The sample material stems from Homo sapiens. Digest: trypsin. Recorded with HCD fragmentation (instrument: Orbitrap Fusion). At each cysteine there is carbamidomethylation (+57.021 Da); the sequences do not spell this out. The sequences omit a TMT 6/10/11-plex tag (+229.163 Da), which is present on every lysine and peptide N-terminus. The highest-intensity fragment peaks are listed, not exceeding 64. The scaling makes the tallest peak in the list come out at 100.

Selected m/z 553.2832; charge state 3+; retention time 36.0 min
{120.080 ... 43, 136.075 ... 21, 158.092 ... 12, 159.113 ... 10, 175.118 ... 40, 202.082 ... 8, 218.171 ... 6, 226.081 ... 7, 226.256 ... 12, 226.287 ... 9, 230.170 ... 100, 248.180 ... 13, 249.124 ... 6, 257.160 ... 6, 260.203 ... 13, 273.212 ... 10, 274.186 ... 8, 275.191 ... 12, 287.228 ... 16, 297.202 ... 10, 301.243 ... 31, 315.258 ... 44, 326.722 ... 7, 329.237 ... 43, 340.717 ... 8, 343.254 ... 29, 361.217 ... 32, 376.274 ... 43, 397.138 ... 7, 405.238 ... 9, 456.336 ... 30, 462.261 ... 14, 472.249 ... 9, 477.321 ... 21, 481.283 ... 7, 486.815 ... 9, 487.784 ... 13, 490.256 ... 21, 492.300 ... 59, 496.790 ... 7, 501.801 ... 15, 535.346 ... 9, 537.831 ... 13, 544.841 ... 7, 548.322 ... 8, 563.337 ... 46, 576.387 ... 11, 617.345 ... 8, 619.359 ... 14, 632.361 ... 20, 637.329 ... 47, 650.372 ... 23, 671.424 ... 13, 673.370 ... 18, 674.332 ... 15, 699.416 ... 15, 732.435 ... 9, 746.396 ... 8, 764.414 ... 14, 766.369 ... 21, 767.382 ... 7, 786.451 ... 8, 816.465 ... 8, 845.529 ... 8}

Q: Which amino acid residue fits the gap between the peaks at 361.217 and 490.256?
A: A difference of 129.039 is observed; it matches glutamate (E), residue mass 129.043.

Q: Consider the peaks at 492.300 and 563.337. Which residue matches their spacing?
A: The gap comes to 71.037. The residue that fits is alanine (A), residue mass 71.037.

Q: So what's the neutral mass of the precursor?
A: Mass (neutral) 1656.828 Da, computed as (m/z − 1.00728) × 3.

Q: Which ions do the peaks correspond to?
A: 175.118 = y1 +R, 274.186 = y2 +V, 361.217 = y3 +S, 490.256 = y4 +E, 637.329 = y5 +F, 766.369 = y6 +E, 329.237 = b1 +V, 492.300 = b2 +Y, 563.337 = b3 +A, 650.372 = b4 +S, 764.414 = b5 +N, 158.092 = y1-17, 257.160 = y2-17, 472.249 = y4-18, 632.361 = b4-18, 746.396 = b5-18, 301.243 = a1, 535.346 = a3, 202.082 = int. SN, 120.080 = immonium F, 136.075 = immonium Y, 230.170 = cleaved tag

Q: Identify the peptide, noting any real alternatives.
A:
  VYASNQEFESVR	99%

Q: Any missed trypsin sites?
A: Missed cleavages: none.